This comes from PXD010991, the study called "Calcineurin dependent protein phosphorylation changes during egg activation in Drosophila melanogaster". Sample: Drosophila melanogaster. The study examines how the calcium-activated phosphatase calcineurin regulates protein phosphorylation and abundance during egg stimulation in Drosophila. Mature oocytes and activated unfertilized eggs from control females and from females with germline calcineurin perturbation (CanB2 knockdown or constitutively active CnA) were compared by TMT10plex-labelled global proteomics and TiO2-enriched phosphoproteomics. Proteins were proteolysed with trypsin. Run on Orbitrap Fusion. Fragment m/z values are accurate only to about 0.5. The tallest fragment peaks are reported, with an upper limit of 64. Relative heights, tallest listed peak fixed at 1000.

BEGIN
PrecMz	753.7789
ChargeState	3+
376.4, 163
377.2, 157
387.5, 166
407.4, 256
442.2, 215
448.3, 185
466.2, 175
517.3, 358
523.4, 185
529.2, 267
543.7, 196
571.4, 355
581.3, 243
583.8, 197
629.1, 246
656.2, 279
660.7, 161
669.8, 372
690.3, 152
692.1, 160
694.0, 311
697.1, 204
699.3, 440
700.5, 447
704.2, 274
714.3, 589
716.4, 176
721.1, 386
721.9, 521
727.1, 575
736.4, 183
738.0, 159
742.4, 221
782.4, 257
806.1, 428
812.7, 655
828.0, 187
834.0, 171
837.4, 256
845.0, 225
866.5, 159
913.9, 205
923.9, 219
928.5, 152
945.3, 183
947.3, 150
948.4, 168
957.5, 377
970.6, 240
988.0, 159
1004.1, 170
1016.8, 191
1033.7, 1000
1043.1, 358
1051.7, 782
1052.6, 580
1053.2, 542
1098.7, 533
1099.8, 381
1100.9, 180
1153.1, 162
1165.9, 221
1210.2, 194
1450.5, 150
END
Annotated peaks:
- y7, 1033.7
- b5, 812.7
- b8, 1098.7
- b4, 699.3
- b8 13C, 1099.8
- y7^2, 517.3
- b15^2, 1043.1
- b3, 571.4
- y5, 837.4
- y8^2, 581.3
- b7, 970.6
- y13^2, 845.0
- b2, 442.2
- y4, 690.3
Putative peptide: [+229.1629]-VLEQLTGQQPVFSK[+229.1629]AR, confident
Modified residues: a TMT 6/10/11-plex tag on the N-terminus and a TMT 6/10/11-plex tag on K14 | Molecular formula: C96[13C]8H173N25[15N]2O28 | Calculated mass: 2258.3152 Da | Precursor error: -0.2 ppm | Explained intensity: 29% | Bonds covered: 10 of 15 | Source protein: Large ribosomal subunit protein uL5 (RpL11, P46222) | Neutral mass: 2258.315 Da | Order taken from the database: V1-L2, T6-G7, P10-V11, S13-A15